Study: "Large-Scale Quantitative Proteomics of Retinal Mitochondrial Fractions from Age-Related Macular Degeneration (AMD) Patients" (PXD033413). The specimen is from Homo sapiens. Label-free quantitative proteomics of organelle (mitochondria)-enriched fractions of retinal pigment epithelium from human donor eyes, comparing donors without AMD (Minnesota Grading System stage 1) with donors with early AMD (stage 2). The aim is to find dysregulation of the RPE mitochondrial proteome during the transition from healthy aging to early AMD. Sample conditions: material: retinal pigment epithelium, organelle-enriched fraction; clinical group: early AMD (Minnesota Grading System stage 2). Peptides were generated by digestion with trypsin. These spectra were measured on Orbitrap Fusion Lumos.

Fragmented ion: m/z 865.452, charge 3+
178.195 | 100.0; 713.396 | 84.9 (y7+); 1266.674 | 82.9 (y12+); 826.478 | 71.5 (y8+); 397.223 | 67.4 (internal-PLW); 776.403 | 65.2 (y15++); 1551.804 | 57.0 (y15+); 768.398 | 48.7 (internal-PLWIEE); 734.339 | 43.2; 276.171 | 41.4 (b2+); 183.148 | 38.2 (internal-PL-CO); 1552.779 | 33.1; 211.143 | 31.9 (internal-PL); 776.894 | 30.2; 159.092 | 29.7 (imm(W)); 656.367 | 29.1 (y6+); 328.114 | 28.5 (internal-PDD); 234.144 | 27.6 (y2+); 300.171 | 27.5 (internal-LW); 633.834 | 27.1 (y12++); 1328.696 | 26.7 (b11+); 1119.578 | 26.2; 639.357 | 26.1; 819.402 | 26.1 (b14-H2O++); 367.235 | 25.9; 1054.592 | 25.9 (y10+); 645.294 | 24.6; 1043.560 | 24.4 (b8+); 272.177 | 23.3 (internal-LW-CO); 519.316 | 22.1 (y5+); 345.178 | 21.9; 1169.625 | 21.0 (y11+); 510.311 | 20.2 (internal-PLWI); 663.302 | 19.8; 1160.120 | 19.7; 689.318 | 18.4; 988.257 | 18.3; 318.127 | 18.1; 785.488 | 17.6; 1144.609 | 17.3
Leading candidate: FKPLWIEEPTSPDDILGHATISK
Assignment confidence: 90%
Competing matches: none found
PTMs: none
Molecular formula: C120H184N28O36
Calculated mass: 2593.3428 Da
Explained intensity: 67%
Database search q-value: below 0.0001
Organism: Homo sapiens
Observed mass: 2593.334 Da